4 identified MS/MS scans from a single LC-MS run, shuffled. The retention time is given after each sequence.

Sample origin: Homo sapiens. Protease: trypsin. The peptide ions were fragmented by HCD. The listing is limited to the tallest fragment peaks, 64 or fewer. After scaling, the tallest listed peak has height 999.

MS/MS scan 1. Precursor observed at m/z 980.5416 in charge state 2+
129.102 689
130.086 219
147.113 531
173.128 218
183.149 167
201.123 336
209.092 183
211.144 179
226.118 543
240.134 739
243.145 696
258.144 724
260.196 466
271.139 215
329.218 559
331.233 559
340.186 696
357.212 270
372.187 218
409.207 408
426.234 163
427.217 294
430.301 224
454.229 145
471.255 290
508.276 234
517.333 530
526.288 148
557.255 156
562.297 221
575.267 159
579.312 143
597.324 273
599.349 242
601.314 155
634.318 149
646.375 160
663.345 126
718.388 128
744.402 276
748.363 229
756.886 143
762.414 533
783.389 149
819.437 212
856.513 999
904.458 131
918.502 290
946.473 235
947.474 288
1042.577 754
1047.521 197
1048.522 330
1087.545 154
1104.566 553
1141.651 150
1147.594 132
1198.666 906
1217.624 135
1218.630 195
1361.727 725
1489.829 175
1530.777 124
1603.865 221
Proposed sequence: VTGVNKYGVGEPLESVAIK [0.99]
Ions assigned:
856.513 y8+
1198.666 y12+
1042.577 y10+
240.134 b3-H2O+
1361.727 y13+
258.144 b3+
243.145 int NK
340.186 int EPL
129.102 y1-H2O+
329.218 a4+
331.233 y3+
1104.566 b11+
762.414 b7+
147.113 y1+
517.333 y5+
260.196 y2+
201.123 b2+
427.217 int PLES
918.502 b9+
471.255 b5+
744.402 b7-H2O+
597.324 int PLESVA
357.212 b4+
599.349 b6+
430.301 y4+
1603.865 y15+
130.086 y1-NH3+
372.187 int TGVN
173.128 a2+
271.139 int GVN
819.437 b8+
211.144 int PL
1489.829 y14+
183.149 int PL-CO
646.375 y6+
601.314 b12++
1087.545 b11-NH3+
1141.651 y11+
526.288 int PLESV
454.229 b5-NH3+
756.886 b15-H2O++
1530.777 b15+
RT: 39.4 min

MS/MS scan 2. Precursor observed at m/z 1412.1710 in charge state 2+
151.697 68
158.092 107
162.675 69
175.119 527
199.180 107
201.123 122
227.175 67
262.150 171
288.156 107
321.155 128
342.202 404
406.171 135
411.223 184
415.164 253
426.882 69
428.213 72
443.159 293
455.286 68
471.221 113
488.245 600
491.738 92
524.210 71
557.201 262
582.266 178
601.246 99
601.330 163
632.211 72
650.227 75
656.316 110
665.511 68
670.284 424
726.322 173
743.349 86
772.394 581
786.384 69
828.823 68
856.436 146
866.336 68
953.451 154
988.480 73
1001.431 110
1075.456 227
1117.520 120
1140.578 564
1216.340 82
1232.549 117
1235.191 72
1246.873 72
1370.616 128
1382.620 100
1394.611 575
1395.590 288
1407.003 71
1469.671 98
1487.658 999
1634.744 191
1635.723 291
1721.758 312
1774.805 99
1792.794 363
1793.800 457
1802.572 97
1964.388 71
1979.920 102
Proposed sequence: LLDLSDSTSVASFPSADETDGNLPESR [0.90]
Ions assigned:
1487.658 y14+
488.245 y4+
772.394 y7+
175.119 y1+
1793.800 y17+ isotope
342.202 b3+
1792.794 y17+
1721.758 y16+
262.150 y2+
601.330 y5+
201.123 int LS
1117.520 y10+
471.221 y4-NH3+
288.156 int TSV
158.092 y1-NH3+
199.180 a2+
601.246 int PSADET
455.286 b4+
227.175 b2+
RT: 52.9 min

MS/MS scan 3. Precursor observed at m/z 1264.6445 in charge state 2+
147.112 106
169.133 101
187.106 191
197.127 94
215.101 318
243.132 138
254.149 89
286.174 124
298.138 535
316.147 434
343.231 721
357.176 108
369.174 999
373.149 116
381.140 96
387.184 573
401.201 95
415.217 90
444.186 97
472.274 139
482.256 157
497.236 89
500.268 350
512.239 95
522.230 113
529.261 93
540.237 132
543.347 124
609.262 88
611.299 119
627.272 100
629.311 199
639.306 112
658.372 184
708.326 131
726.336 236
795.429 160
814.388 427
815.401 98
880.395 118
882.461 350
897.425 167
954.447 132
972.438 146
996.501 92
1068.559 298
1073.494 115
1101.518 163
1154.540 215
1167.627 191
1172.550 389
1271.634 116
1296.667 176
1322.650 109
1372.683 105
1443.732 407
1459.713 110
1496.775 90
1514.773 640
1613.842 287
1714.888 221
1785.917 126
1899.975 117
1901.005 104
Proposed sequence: DVTALENATVAFEVSVSHDTVPVK [0.99]
Ions assigned:
369.174 b4-H2O+
343.231 y3+
1514.773 y14+
387.184 b4+
298.138 b3-H2O+
316.147 b3+
814.388 b8+
1443.732 y13+
882.461 y8+
500.268 b5+
215.101 b2+
1068.559 y10+
1613.842 y15+
1714.888 y16+
629.311 b6+
187.106 a2+
1167.627 y11+
658.372 y6+
1296.667 y12+
897.425 b9-H2O+
795.429 y7+
482.256 b5-H2O+
472.274 a5+
243.132 int LE
1785.917 y17+
286.174 int TAL
543.347 y5+
611.299 b6-H2O+
1899.975 y18+
357.176 int LEN
147.112 y1+
169.133 int VP-CO
197.127 int VP
996.501 b10-H2O+
415.217 int TALE
1496.775 y14-H2O+
RT: 69.3 min

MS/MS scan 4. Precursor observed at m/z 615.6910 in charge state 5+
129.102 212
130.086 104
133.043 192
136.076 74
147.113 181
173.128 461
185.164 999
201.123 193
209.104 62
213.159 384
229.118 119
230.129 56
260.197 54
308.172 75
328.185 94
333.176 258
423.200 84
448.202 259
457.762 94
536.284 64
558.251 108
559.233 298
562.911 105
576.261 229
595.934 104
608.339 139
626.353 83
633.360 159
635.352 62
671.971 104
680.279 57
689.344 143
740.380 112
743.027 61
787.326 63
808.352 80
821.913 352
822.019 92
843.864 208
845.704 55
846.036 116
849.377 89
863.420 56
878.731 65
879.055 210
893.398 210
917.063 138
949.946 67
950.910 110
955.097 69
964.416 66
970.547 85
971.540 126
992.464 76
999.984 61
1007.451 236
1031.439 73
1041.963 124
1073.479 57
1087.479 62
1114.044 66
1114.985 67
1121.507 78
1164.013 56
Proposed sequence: LVLDVAHVHEHC[+57.0215]C[+57.0215]RGDVLDC[+57.0215]LQDGEK [0.99]
Ions assigned:
185.164 a2+
213.159 b2+
559.233 y5-NH3+
448.202 y4+
333.176 y3+
576.261 y5+
129.102 y1-H2O+
133.043 immonium C(cam)
147.113 y1+
689.344 y6+
917.063 y23+++
846.036 y21+++ isotope
558.251 y5-H2O+
130.086 y1-NH3+
328.185 int VLD
822.019 y20+++
849.377 y7+
423.200 int DVAH
308.172 int VAH
949.946 b16++
964.416 y8+
878.731 y22+++
1164.013 y19++
845.704 y21+++
RT: 38.4 min